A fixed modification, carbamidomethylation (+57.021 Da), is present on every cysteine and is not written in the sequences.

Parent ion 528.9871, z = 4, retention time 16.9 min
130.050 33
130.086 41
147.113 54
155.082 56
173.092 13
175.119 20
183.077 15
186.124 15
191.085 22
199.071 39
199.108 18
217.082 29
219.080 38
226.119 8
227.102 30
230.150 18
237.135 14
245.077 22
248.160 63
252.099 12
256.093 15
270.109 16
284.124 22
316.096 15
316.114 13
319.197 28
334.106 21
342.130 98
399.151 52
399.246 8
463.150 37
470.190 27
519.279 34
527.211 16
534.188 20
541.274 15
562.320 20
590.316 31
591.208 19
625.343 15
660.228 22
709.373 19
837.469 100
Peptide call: M(+15.99)ADEAGSEAGPEDPRGAHATK, very high
Formula: C84H133N27O35S; Calculated monoisotopic mass: 2111.9178 Da; Precursor error: +0.7 ppm; Matched intensity: 85%; Cleavages seen: 10 of 20; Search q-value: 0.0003; Source protein: Fibrinogen alpha chain (FGA, A0A3Q2HTG2); Location: 689-709
Fragment annotation: 130.09 = y1-NH3, 147.11 = y1, 155.08 = b2-CH4SO, 173.09 = internal AT, 191.09 = a2, 199.07 = internal SE-H2O, 199.11 = internal PE-CO, 217.08 = internal SE, 219.08 = b2, 226.12 = internal AGP, 227.10 = internal PE, 230.15 = y2-H2O, 245.08 = internal DE, 248.16 = y2, 270.11 = b3-CH4SO, 284.12 = internal GPE, 316.10 = b3-H2O, 316.11 = internal ADE, 319.20 = y3, 334.11 = b3, 342.13 = internal PED, 399.15 = b4-CH4SO, 463.15 = b4, 470.19 = b5-CH4SO, 519.28 = internal PRGAH, 527.21 = b6-CH4SO, 534.19 = b5, 541.27 = y10++, 590.32 = internal PRGAHA, 591.21 = b6, 660.23 = b7-H2O, 837.47 = y8

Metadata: Organism(s): Equus caballus. Sample conditions: material: synovial fluid; health: healthy; collection: post mortem, abattoir; extract: ProteoMiner low-abundance protein enrichment, on-bead tryptic digest. The proteins had been digested by trypsin. Instrument: Q Exactive.